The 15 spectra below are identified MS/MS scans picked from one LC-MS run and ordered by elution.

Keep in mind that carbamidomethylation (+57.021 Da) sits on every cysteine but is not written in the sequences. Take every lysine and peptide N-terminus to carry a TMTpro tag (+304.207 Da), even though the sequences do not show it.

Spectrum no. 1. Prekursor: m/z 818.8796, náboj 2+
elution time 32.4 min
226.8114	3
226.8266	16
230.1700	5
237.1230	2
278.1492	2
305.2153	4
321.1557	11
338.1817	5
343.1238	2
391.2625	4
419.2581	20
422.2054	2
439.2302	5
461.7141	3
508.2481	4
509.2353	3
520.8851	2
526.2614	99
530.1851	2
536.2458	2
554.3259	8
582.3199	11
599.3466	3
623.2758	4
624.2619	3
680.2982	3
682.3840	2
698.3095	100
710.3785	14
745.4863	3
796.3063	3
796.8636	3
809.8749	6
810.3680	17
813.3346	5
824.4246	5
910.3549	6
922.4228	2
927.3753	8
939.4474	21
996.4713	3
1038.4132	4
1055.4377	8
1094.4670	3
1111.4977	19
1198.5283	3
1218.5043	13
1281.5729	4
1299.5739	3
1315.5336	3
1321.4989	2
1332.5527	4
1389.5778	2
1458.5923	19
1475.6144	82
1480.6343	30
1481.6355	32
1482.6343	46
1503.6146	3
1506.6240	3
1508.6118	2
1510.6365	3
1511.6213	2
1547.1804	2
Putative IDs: {"NYQNDGDSTYR": "99%"}
Identified fragments: y6 698.31, y4 526.26, b5 939.45, b1 419.26, b7 1111.50, prec-NH3++ 810.37, b3 710.38, y10 1218.50, y2-NH3 321.16, b2 582.32, a2 554.33, y8 927.38, y9 1055.44, y8-NH3 910.35, prec-H2O++ 809.87, b4 824.42, y7 813.33, y3 439.23, y2 338.18, y9-NH3 1038.41, a1 391.26, y5-H2O 623.28, cleaved tag 305.22, y4-H2O 508.25, b9-H2O 1281.57, b7-NH3 1094.47, y7-NH3 796.31, y4-NH3 509.24, b8 1198.53, b9 1299.57, b6 996.47, y6-H2O 680.30, y5-NH3 624.26, b5-NH3 922.42, y3-NH3 422.21, a3 682.38

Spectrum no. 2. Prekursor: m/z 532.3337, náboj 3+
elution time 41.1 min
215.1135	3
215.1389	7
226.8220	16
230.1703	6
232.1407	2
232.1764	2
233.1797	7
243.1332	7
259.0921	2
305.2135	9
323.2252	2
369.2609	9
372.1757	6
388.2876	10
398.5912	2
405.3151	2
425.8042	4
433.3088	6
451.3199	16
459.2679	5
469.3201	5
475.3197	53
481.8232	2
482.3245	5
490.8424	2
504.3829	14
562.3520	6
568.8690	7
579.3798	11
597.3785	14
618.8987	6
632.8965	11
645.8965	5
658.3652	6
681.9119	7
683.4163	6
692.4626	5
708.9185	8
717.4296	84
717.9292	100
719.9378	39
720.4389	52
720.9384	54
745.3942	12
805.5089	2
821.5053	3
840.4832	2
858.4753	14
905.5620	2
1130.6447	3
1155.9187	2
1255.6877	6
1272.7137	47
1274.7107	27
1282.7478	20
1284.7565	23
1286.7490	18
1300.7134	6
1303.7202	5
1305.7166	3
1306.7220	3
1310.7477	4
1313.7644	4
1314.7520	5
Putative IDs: {"KISAQGAVGR": "90%"}
Identified fragments: b6++ 597.38, y9 858.48, y8 745.39, b7++ 632.90, cleaved tag 305.21, b1++ 369.26, b5++ 568.87, y7 658.37, y5 459.27, b3++ 469.32, b2++ 425.80, y2-NH3 215.11, y2 232.14

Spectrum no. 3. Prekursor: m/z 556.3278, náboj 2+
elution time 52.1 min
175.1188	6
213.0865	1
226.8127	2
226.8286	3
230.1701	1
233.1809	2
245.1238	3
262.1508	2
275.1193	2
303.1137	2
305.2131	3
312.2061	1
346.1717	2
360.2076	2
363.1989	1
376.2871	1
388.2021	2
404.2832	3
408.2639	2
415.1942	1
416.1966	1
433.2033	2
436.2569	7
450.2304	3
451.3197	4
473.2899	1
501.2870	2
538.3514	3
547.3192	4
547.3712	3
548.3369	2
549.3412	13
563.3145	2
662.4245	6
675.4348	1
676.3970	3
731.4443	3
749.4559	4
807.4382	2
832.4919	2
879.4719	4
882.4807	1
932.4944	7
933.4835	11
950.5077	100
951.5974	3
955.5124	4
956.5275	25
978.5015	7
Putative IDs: {"MIISTSR": "99%"}
Identified fragments: b2 549.34, b1 436.26, b3 662.42, y1 175.12, prec-H2O++ 547.32, b4 749.46, y6 676.40, y4 450.23, b4-H2O 731.44, y2-NH3 245.12, cleaved tag 305.21, y5 563.31, y2 262.15, y3-NH3 346.17, b5-H2O 832.49, y4-NH3 433.20, a1 408.26, y3 363.20

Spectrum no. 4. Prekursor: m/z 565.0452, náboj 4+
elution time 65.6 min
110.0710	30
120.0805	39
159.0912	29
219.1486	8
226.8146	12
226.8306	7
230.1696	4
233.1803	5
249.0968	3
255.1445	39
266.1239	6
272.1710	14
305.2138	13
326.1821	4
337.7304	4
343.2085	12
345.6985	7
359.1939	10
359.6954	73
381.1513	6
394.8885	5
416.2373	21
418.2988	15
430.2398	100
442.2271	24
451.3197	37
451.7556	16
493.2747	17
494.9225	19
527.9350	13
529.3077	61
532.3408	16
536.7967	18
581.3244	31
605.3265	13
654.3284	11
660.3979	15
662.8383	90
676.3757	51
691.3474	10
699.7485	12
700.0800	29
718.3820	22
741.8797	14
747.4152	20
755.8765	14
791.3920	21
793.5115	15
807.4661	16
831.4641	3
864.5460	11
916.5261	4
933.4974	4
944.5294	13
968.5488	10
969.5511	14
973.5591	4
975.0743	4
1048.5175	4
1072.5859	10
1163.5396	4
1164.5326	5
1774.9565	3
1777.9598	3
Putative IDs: {"LNQFHQHDWAFVSAPR": "99%"}
Identified fragments: y4 430.24, b8++ 662.84, y5 529.31, y6 676.38, y2-NH3 255.14, imm(F) 120.08, imm(H) 110.07, imm(W) 159.09, b8+++ 442.23, b10++ 791.39, y7 747.42, b6++ 536.80, b4 807.47, b2 532.34, b3 660.40, b1 418.30, b9++ 755.88, y2 272.17, b5 944.53, b10+++ 527.94, cleaved tag 305.21, b7++ 605.33, y3 343.21, b8-NH3++ 654.33, b6 1072.59, int HQ 266.12, int QHD 381.15, y3-NH3 326.18, a5 916.53, y8 933.50, y9 1048.52
Apparently also in the isolation window: FEHLATQLK [z=3] - y1 451.32, b2 581.32, b3 718.38, y4 793.51, b4 831.46, y5 864.55

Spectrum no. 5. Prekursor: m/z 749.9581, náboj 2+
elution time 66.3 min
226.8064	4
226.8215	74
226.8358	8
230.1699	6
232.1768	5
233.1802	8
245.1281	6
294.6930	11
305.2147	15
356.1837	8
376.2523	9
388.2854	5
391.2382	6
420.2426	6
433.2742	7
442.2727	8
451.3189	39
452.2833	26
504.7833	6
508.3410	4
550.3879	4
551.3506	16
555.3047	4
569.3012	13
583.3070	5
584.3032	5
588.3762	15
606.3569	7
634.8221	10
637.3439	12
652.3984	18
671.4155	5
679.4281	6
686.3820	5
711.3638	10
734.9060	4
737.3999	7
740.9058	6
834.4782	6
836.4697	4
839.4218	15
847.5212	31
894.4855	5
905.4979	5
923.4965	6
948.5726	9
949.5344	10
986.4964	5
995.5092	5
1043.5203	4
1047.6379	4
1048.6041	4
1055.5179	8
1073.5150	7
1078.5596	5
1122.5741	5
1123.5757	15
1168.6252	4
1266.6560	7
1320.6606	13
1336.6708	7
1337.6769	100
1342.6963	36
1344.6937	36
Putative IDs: {"FVTPAEVK": "99%"}
Identified fragments: y1 451.32, y5 847.52, b1 452.28, b3 652.40, b2 551.35, cleaved tag 305.21, b6 949.53, y6 948.57, y3 679.43, y7 1047.64, y2 550.39, b7 1048.60

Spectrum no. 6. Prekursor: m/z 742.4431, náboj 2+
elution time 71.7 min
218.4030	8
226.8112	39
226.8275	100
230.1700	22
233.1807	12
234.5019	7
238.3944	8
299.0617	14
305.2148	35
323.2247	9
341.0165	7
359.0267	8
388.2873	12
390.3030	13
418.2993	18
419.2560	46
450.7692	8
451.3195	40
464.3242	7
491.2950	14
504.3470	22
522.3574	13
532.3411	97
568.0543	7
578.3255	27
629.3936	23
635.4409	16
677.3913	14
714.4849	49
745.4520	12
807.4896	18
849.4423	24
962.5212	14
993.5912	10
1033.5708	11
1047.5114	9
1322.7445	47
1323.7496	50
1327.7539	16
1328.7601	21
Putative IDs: {"WSVGDIAK": "99%"}
Identified fragments: y1 451.32, cleaved tag 305.21, b2 578.33, b5 849.44, y2-H2O 504.35, y5 807.49, y3 635.44, b1 491.30, b6 962.52, b3 677.39, y2 522.36, b7 1033.57, y7 993.59

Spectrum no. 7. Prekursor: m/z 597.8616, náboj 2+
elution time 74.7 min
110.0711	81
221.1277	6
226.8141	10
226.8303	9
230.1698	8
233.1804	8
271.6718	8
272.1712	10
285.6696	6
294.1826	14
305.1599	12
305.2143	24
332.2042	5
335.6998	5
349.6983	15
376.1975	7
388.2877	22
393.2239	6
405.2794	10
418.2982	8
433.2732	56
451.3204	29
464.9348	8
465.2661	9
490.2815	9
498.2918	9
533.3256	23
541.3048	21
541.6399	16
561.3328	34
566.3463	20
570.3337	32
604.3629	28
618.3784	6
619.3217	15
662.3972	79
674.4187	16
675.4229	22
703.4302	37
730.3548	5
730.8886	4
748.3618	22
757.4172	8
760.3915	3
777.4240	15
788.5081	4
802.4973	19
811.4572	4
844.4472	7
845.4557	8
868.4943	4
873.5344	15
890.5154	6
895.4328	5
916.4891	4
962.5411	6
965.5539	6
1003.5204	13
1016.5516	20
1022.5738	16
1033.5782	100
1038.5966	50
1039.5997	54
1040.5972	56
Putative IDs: {"LDAVVAFR": "99%"}
Identified fragments: y6 662.40, b4 703.43, b3 604.36, cleaved tag 305.21, b2 533.33, b5 802.50, b6 873.53, y7 777.42, y2-NH3 305.16, b1 418.30, y3-NH3 376.20, y3 393.22, y7-NH3 760.39

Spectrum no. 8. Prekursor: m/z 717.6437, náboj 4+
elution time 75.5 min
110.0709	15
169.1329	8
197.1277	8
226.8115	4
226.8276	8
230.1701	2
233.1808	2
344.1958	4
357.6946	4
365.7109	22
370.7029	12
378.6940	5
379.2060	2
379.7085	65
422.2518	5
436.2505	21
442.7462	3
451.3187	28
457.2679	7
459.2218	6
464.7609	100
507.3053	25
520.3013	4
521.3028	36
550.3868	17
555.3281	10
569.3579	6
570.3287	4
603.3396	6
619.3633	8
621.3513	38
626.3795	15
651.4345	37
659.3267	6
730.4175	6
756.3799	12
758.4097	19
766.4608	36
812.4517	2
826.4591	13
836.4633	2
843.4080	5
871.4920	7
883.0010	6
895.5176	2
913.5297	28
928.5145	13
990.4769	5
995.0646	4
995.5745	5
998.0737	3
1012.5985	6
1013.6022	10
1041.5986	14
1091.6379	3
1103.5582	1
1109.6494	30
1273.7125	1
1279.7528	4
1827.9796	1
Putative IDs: {"LTGEKNPSSELLFSPPMQQR": "90%"}
Identified fragments: b6++ 626.38, b10++ 826.46, y6 756.38, b11++ 883.00, y5 659.33, b5++ 569.36, y8 990.48, y6++ 378.69, y7 843.41, y9 1103.56

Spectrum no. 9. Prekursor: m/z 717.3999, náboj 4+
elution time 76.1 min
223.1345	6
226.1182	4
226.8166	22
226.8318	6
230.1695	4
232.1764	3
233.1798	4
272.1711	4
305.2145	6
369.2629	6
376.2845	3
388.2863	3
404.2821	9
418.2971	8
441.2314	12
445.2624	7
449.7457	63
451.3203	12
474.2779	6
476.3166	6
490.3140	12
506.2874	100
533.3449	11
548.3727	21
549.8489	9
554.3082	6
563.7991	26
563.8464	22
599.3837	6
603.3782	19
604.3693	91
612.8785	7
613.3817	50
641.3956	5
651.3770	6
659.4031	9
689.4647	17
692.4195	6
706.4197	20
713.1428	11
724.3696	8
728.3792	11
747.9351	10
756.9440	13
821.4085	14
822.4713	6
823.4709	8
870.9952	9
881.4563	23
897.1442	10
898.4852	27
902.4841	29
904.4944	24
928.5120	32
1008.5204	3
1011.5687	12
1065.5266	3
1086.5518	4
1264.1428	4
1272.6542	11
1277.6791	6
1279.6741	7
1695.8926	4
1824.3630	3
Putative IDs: {"KNQFVWTIDDIPAGVENRR": "99%"}
Identified fragments: y9++ 506.29, b5-H2O++ 604.37, y8++ 449.75, b5++ 613.38, b10++ 928.51, y8 898.49, y10++ 563.80, y8-NH3 881.46, b4++ 563.85, b6++ 706.42, b7++ 756.94, y9 1011.57, b3++ 490.31, y8-NH3++ 441.23, prec-NH3++++ 713.14, y13++ 728.38, b7-H2O++ 747.94, b9++ 871.00, y3 445.26, y3++ 223.13, cleaved tag 305.21, b1++ 369.26, int PAG 226.12, y17++ 1008.52

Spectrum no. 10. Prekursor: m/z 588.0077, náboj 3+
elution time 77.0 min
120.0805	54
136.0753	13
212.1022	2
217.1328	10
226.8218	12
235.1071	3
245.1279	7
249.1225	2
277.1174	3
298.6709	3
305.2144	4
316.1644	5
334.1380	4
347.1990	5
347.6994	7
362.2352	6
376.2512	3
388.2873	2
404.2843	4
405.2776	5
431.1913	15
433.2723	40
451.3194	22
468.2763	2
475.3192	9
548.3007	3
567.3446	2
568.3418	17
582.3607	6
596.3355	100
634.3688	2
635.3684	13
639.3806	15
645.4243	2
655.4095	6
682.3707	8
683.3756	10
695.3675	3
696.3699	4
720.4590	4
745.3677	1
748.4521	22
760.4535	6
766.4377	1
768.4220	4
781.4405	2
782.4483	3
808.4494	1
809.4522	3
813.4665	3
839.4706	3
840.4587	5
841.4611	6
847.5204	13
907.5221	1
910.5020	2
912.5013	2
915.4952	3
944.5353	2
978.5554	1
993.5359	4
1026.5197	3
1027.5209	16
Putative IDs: {"VSSGLVFEGMK": "99%"}
Identified fragments: imm(F) 120.08, b5 748.45, y1 451.32, y3 639.38, b4 635.37, b6 847.52, y2 582.36, int FEG 334.14, cleaved tag 305.21, a5 720.46, y4 768.42, b1 404.28, y5 915.50

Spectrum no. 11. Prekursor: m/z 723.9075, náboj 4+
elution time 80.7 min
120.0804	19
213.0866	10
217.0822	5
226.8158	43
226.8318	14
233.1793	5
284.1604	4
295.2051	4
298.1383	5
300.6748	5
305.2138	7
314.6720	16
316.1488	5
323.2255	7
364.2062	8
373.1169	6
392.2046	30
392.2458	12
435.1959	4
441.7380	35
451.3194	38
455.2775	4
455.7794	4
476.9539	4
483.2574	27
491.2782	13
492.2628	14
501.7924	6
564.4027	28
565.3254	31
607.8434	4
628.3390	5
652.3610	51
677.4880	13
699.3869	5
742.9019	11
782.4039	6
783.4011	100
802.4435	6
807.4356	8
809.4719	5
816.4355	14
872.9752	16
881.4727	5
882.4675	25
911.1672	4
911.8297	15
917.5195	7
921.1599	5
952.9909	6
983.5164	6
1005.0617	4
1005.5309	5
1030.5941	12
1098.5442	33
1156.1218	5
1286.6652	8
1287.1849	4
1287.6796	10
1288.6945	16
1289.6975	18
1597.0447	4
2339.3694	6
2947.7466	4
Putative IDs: {"DYNKPGNSFICPDVLIK": "99%"}
Identified fragments: y1 451.32, b4++ 565.33, y2 564.40, imm(F) 120.08, b10++ 872.98, b9++ 816.44, y3 677.49, a1 392.25, b8++ 742.90, b9-H2O++ 807.44, cleaved tag 305.21, int CPD 373.12, b11++ 952.99, b7++ 699.39

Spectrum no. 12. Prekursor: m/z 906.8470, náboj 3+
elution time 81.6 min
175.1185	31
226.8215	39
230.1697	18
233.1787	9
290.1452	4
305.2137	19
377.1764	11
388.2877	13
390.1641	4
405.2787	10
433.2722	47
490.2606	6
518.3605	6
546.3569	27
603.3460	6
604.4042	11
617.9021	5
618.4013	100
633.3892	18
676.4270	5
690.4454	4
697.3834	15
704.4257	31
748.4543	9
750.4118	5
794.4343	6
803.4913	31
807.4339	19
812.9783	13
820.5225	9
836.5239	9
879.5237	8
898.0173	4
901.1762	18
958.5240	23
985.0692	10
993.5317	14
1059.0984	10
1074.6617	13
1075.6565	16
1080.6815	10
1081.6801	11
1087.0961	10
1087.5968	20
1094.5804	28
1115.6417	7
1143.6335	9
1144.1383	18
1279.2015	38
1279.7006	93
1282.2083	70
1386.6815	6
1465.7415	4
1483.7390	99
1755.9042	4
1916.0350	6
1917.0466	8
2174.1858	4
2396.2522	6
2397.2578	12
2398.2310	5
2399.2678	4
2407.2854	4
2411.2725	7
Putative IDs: {"QISAVKPYETSVGFLISDR": "99%"}
Identified fragments: b6++ 618.40, y13 1483.74, b1 433.27, y1 175.12, b5 803.49, b4 704.43, y10 1094.58, b2 546.36, y14++ 958.52, y17++ isotope 1087.60, cleaved tag 305.21, y7 807.43, prec-NH3+++ 901.18, y18++ isotope 1144.14, b3 633.39, y9 993.53, b9++ 812.98, y3 377.18, b13++ 985.07, a1 405.28, y17++ 1087.10, y18++ 1143.63, b8++ 748.45, y14 isotope 1917.05, a2 518.36, y4 490.26, y5 603.35, y14 1916.04, y12 1386.68, a4 676.43, y6 750.41, b11-H2O++ 898.02, int SAVK 690.45, int PYE 390.16, y13-H2O 1465.74, y2 290.15

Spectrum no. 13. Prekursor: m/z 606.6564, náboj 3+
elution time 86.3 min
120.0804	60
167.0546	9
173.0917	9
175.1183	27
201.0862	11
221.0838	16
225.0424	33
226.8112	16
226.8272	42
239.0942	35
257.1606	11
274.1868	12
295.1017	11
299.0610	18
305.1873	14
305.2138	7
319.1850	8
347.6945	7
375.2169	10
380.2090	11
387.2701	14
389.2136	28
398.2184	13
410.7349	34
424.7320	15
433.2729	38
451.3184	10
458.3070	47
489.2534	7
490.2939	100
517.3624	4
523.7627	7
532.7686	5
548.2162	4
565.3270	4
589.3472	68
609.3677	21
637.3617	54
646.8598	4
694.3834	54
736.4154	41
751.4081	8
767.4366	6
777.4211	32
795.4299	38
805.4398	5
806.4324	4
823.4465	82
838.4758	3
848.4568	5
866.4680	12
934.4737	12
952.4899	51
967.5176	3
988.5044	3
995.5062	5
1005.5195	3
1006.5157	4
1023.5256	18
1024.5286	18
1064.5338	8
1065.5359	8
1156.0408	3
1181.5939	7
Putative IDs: {"QGFGTAESFMALVR": "99%"}
Identified fragments: b2 490.29, y7 823.45, y5 589.35, imm(F) 120.08, b4 694.38, b3 637.36, y8 952.49, y4 458.31, y6 736.42, b5 795.43, b1 433.27, b5-H2O 777.42, y1 175.12, a3 609.37, y9 isotope 1024.53, y9 1023.53, y3 387.27, b6 866.47, y2 274.19, y8-H2O 934.47, y2-NH3 257.16, int AE 201.09, int TA 173.09, b8-H2O isotope 1065.54, b8-H2O 1064.53, y11 1181.59, cleaved tag 305.21, a5 767.44, b7 995.51, b6-H2O 848.46, y7-H2O 805.44, a7 967.52, y9-H2O 1005.52, a6 838.48

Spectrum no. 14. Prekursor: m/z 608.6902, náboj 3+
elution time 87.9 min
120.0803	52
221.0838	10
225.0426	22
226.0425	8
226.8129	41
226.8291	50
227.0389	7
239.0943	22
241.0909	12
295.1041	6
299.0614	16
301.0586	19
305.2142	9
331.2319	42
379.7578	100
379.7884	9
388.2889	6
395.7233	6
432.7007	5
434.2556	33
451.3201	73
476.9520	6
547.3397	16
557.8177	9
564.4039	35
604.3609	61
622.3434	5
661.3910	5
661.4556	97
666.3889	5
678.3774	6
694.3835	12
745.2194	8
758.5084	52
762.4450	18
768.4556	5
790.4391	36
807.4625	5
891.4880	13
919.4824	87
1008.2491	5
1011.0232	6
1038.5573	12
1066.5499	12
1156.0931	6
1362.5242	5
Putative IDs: {"ELGWEFPPLK": "99%"}
Identified fragments: y4++ 379.76, y3 661.46, b5 919.48, y1 451.32, b3 604.36, y4 758.51, imm(F) 120.08, y3++ 331.23, b4 790.44, y2 564.40, b1 434.26, a4 762.45, b2 547.34, a5 891.49, b6 1066.55, a6 1038.56, cleaved tag 305.21

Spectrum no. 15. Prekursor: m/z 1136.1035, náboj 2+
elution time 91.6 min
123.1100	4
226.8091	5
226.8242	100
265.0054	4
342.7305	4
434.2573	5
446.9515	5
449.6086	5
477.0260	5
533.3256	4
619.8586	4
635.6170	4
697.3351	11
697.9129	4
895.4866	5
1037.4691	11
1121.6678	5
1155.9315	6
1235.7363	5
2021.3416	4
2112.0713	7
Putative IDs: {"EVGSFALLIPQDLYMDR": "90%"}
Identified fragments: y5 697.34, y8 1037.47, b1 434.26, b6 895.49, b2 533.33

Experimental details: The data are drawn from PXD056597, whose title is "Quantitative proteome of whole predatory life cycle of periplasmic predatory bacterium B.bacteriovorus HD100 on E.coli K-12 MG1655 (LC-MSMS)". This sample is of Bdellovibrio bacteriovorus HD100 origin. Recorded for this sample: strain: HD100 and K-12 MG1655; material: cell pellet; genotype: wild type; medium: Ca/HEPES buffer. Cleavage enzyme: trypsin. Measured on Orbitrap Fusion Lumos.